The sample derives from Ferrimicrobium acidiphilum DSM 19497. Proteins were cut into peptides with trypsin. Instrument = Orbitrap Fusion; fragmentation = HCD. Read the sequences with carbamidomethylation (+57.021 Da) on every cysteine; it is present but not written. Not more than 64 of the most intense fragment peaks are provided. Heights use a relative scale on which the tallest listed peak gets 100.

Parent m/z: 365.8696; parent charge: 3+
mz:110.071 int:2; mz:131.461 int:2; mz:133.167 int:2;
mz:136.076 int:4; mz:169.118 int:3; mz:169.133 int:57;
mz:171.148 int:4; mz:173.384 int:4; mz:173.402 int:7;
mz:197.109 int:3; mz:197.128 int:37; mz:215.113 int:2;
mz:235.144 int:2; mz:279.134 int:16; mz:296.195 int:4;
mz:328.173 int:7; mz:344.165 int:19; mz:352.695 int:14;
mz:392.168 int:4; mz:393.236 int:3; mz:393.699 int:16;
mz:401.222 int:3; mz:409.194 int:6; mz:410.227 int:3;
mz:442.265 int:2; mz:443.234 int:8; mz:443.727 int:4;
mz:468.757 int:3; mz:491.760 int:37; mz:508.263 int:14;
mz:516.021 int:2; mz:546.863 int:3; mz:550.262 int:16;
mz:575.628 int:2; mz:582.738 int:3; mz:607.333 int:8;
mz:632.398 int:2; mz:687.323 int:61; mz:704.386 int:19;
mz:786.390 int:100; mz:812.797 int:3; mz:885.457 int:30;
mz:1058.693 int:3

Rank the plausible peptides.
IPVVHRDPY (very strong, 99%)

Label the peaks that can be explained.
imm. H 110.071, imm. Y 136.076, PV-28 internal 169.133, PV internal 197.128, y2 279.134, PVV internal 296.195, y8^3+ 328.173, y5^2+ 344.165, VHR internal 393.236, y6^2+ 393.699, HRD internal 409.194, y7^2+ 443.234, y8^2+ 491.760, VHRD internal 508.263, y4 550.262, y5 687.323, PVVHRD internal 704.386, y6 786.390, y7 885.457